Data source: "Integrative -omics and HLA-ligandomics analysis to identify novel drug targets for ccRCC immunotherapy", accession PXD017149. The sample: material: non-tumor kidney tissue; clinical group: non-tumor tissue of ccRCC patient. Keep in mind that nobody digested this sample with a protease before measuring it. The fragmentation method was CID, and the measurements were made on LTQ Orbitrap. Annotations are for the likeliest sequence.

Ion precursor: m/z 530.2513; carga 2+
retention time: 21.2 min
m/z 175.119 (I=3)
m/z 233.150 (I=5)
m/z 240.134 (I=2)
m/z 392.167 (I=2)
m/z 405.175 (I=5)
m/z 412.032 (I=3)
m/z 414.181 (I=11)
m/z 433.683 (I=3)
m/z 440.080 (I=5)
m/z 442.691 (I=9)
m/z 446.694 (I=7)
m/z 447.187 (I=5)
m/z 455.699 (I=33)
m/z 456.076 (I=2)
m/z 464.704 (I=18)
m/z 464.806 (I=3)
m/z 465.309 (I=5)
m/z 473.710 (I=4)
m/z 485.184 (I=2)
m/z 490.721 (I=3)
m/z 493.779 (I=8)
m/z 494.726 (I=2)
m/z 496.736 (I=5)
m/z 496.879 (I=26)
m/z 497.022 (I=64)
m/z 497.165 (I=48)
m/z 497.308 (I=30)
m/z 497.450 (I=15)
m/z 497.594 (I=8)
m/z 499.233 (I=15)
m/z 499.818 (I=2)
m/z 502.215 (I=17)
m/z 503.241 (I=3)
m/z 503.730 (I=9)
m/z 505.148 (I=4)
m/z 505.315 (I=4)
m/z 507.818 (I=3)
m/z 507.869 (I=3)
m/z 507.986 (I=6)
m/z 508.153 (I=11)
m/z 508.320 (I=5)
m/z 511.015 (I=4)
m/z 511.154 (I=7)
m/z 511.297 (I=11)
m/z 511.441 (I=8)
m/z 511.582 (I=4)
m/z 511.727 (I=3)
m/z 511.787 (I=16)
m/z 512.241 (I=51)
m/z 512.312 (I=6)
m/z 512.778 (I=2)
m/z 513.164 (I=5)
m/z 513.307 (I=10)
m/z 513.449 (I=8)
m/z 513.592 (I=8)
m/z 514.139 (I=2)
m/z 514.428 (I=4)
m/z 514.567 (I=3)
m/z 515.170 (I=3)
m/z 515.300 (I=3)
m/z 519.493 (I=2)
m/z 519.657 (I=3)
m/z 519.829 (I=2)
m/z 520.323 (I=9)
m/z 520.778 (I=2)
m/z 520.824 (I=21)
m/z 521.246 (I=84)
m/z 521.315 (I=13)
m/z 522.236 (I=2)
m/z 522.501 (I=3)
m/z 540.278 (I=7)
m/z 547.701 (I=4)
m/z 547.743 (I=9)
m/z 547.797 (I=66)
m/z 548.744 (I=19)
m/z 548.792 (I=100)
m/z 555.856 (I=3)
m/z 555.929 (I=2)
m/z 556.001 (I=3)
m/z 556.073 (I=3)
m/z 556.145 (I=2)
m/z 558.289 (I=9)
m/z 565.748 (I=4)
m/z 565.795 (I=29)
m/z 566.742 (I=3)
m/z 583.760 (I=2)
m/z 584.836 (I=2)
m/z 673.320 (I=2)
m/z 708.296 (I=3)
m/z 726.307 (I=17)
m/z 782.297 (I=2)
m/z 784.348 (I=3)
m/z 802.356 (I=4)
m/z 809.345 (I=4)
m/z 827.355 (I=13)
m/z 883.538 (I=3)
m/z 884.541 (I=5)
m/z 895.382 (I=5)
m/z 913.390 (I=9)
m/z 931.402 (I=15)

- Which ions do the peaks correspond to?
  y2 233.150 | y5 558.289 | y6 673.320 | y7 802.356 | y8 931.402 | b4 502.215 | b6 726.307 | b7 827.355 | b7(2+) 414.181 | b8(2+) 464.704 | y5-H2O 540.278 | y7-H2O 784.348 | y8-H2O 913.390 | b2-H2O 240.134 | b4-NH3 485.184 | b6-H2O 708.296 | b7-H2O 809.345 | b7-H2O(2+) 405.175 | b8-H2O(2+) 455.699 | precursor-H2O(2+) 521.246

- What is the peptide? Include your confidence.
  KEEDSHTTL [very strong]

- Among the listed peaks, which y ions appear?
  y2, y5, y6, y7 and y8.

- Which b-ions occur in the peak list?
  b4, b6, b7 and b8.